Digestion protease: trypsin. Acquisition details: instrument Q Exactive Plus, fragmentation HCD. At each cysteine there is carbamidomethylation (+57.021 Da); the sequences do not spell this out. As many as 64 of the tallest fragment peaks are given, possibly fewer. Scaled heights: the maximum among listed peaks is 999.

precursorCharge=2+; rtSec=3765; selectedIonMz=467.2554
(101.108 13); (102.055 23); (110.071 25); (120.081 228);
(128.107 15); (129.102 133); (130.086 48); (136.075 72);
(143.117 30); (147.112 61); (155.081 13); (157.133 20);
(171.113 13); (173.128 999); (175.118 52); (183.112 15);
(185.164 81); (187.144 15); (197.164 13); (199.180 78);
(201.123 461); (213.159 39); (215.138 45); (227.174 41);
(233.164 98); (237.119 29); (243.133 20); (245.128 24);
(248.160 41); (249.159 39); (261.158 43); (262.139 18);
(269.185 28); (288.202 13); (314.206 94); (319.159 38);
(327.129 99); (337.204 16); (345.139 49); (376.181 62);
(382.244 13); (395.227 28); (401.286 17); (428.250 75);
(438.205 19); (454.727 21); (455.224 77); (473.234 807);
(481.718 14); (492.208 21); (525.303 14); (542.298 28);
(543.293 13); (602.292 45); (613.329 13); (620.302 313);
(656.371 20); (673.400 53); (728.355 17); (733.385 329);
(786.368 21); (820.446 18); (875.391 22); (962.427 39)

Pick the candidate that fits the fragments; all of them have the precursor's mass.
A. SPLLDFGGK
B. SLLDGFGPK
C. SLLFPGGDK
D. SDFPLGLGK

C; SLLFPGGDK. Ion matches (b and y): 2 for A, 5 for B, 10 for C and 1 for D.

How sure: high, 99%
Peak annotations: {"a2": 173.128, "y5": 473.234, "b2": 201.123, "y7": 733.385, "y6": 620.302, "imm. F": 120.081, "y1-H2O": 129.102, "int PGGD": 327.129, "int LF-CO": 233.164, "b3": 314.206, "int LL-CO": 199.180, "y5-H2O": 455.224, "y4": 376.181, "y1": 147.112, "y1-NH3": 130.086, "y6-H2O": 602.292, "int LF": 261.158, "int LL": 227.174, "y3": 319.159, "y5++": 237.119, "int FP": 245.128, "y2": 262.139, "b2-H2O": 183.112, "int PG": 155.081, "imm. K": 101.108}